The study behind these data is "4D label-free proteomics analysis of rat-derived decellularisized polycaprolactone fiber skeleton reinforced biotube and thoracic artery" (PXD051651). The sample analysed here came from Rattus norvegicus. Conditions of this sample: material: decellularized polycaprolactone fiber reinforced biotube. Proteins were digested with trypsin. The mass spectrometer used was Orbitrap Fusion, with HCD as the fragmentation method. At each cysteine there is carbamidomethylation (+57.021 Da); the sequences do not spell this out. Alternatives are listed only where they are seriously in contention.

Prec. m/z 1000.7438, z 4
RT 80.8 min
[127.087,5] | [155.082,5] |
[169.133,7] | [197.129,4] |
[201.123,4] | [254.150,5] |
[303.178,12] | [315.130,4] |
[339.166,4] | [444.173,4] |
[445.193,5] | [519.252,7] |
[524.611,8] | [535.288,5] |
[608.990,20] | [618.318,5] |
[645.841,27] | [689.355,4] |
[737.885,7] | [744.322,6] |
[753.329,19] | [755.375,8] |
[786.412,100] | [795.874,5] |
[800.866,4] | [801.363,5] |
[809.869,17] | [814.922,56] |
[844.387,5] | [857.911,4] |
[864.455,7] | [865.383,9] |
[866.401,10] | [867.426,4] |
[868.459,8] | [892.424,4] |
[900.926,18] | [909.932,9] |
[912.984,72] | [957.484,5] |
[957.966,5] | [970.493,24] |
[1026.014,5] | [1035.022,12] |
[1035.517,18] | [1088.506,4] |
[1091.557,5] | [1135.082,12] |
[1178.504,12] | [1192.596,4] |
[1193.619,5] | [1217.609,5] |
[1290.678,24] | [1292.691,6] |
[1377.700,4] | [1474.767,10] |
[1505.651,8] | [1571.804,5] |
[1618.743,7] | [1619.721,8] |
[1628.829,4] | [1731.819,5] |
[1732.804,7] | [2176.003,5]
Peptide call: AENEAGVGHPSEPTEILSIEDPVGPPSPPLDLHVTDAGR 99%
Modifications: none; Calculated monoisotopic mass: 3998.9498 Da; Explained intensity: 93%; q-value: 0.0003; Neutral mass: 3998.946 Da; Residues the ladder does not order: A1-N3, A5-H9, P10-E12, P13-E15, P29-D31, T35-D36, A37-R39
Fragment assignments:
| m/z | ion |
|---|---|
| 786.412 | y15 2+ |
| 912.984 | y18 2+ |
| 814.922 | y16 2+ |
| 645.841 | y12 2+ |
| 970.493 | y19 2+ |
| 1290.678 | y12 |
| 608.990 | y18 3+ |
| 753.329 | b15 2+ |
| 1035.517 | y20 2+ M+1 |
| 900.926 | b18-H2O 2+ |
| 809.869 | b16 2+ |
| 1178.504 | b12 |
| 1135.082 | y22 2+ |
| 1035.022 | y20 2+ |
| 303.178 | y3 |
| 866.401 | b17 2+ |
| 1474.767 | y14 |
| 865.383 | b9 |
| 909.932 | b18 2+ |
| 524.611 | y15 3+ |
| 755.375 | y7 |
| 1505.651 | b15 |
| 868.459 | y8 |
| 1618.743 | b16 |
| 864.455 | y17 2+ |
| 737.885 | y14 2+ |
| 169.133 | internal PV-CO |
| 519.252 | y5 |
| 744.322 | b15-H2O 2+ |
| 445.193 | internal SIED |
| 1193.619 | y11 |
| 618.318 | y6 |
| 1731.819 | b17 |
| 2176.003 | b21 |
| 155.082 | internal GP |
| 957.966 | b19-NH3 2+ |
| 801.363 | b16-NH3 2+ |
| 1571.804 | y15 |
| 1091.557 | y21 2+ |
| 535.288 | internal PVGPPS |
| 254.150 | internal PVG |
| 127.087 | internal GP-CO |
| 1026.014 | y20-H2O 2+ |
| 201.123 | internal LS |
| 197.129 | internal PV |
| 315.130 | b3 |
| 1088.506 | b21 2+ |
| 339.166 | internal GPPS |
| 1377.700 | y13 |
| 857.911 | b17-NH3 2+ |
| 689.355 | y13 2+ |
| 800.866 | b16-H2O 2+ |
| 1628.829 | y16 |
| 444.173 | b4 |